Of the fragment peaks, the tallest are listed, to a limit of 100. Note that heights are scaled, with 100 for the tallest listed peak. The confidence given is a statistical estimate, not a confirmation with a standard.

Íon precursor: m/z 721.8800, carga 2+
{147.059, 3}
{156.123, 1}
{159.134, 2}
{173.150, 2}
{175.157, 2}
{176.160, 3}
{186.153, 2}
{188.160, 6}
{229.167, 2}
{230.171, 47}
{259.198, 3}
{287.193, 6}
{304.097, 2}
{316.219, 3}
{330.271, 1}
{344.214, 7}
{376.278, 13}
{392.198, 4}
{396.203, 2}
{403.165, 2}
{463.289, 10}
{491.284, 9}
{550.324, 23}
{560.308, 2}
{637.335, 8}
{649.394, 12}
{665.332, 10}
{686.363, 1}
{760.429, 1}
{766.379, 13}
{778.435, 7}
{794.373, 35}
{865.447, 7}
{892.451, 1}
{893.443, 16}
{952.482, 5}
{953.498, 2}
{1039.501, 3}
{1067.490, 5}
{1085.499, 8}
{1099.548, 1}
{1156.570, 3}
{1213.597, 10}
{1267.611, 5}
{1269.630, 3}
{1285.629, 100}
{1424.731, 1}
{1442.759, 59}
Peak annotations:
230.171	cleaved tag
259.198	a1
287.193	b1
316.219	a2
344.214	b2
376.278	y1
403.165	C(+71.04)EV internal
463.289	a3
491.284	b3
550.324	y2
637.335	a4
649.394	y3
665.332	b4
760.429	y4-H2O
766.379	a5
778.435	y4
794.373	b5
865.447	a6
893.443	b6
952.482	y5
1039.501	a7
1067.490	b7
1099.548	y6
1156.570	y7
1442.759	precursor
Sequences that fit:
1. (+229.16)-GGFC(+71.04)EVC(+71.04)K(+229.16) | confident, 99%
Mods: a TMT 6/10/11-plex tag on the N-terminus, propionamide on C4, propionamide on C7 and a TMT 6/10/11-plex tag on K8
Theoretical neutral mass: 1441.7463 Da
Precursor mass error: -0.6 ppm
Bond coverage: 7 of 7
From protein: Prosaposin (Psap, Q61207)
Location: 439-446
Organism: Mus musculus
Measured neutral mass: 1441.745 Da

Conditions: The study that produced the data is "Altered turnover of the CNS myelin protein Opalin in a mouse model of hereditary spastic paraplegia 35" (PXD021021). Species of origin: Mus musculus. Recorded for this sample: material: brain myelin; mixed conditions: wild type and FA2H knockout at 6, 13 and 17 months. The digest was prepared with trypsin. Acquisition was done on LTQ Orbitrap Velos. Fragment peaks have been charge-reduced to 1+ wherever their charge could be determined.